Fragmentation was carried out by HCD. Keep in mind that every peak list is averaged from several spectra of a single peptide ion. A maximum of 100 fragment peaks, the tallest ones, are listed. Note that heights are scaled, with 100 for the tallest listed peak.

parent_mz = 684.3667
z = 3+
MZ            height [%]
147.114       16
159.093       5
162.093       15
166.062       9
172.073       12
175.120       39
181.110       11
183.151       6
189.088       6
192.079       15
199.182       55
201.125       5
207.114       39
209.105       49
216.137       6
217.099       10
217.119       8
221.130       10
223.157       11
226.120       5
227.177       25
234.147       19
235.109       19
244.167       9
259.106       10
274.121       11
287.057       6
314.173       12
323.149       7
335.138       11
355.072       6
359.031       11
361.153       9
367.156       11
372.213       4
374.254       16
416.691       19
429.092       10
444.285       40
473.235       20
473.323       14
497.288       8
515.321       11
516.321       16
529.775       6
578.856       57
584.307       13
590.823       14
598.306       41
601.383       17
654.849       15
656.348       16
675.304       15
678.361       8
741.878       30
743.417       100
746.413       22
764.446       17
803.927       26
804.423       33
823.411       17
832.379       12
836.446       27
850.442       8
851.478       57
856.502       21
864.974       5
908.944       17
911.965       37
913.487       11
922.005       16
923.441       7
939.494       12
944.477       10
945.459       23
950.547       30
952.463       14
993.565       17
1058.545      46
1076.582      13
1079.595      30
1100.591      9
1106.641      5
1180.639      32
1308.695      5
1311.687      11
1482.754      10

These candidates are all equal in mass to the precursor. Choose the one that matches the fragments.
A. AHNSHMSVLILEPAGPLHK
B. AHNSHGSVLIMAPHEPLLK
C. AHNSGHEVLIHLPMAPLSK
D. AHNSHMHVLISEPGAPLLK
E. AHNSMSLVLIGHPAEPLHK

Selected: C, AHNSGHEVLIHLPMAPLSK.

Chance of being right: 99%
Peaks accounted for: 147.114 y1, 181.110 a2, 209.105 b2, 216.137 y2-H2O, 217.119 y2-NH3, 234.147 y2, 259.106 internal NSG, 323.149 b3, 367.156 b7(2+), 372.213 y7(2+), 416.691 b8(2+), 444.285 y4, 473.235 b9(2+), 497.288 y9(2+), 515.321 y5, 529.775 b10(2+), 598.306 b11(2+), 654.849 b12(2+), 743.417 y7, 804.423 b15(2+), 832.379 b8, 856.502 y8, 913.487 y17-NH3(2+), 922.005 y17(2+), 945.459 b9, 993.565 y9, 1058.545 b10, 1106.641 y10, 1308.695 b12